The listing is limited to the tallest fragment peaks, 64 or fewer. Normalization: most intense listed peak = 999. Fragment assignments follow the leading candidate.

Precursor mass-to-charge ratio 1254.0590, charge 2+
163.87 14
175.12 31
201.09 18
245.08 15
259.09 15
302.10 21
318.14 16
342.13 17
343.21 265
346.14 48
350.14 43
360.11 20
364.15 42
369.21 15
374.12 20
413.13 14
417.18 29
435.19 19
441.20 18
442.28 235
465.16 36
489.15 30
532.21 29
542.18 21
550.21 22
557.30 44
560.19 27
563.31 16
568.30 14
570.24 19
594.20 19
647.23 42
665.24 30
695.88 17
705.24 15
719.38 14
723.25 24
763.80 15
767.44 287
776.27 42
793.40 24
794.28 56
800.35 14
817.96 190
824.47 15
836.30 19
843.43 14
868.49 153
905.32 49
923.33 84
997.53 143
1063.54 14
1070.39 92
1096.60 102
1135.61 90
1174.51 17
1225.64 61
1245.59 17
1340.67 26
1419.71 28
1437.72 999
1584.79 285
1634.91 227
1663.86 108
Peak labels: y1 +R = 175.12; y3 +PA = 343.21; y4 +V = 442.28; y5 +D = 557.30; y7 +PI = 767.44; y8 +T = 868.49; y9 +E = 997.53; y10 +V = 1096.60; y11 +E = 1225.64; y12 +D = 1340.67; y13 +P = 1437.72; y14 +F = 1584.79; b2 +EA = 201.09; b3 +Y = 364.15; b4 +A = 435.19; b5 +D = 550.21; b6 +D = 665.24; b7 +E = 794.28; b8 +E = 923.33; b9 +F = 1070.39; y13-18 = 1419.71; b3-18 = 346.14; b4-18 = 417.18; b5-18 = 532.21; b6-18 = 647.23; b7-18 = 776.27; b8-18 = 905.32; int(DE) = 245.08; int(EE) = 259.09; int(ADD) = 302.10; int(PDE) = 342.13; int(YAD) = 350.14; int(DDE) = 360.11; int(DEE) = 374.12; int(PDEV) = 441.20; int(YADD) = 465.16; int(DDEE) = 489.15; int(PDEVE) = 570.24
Proposed sequence: EAYADDEEFPDEVETPIDVPAR 99%
Chemical formula: C109H159N25O43; Explained intensity: 78%; Cleavages seen: 18 of 21; Observed mass: 2506.103 Da; Order not fixed by the main ion series: E1-A2, P16-I17, P20-A21

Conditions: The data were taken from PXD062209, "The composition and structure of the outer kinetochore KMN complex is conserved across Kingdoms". Organism(s): Arabidopsis thaliana. Conditions of this sample: material: cell suspension culture; extract: GSrhino affinity purification, on-bead digest. The enzyme used for digestion was trypsin. Source instrument: Q Exactive.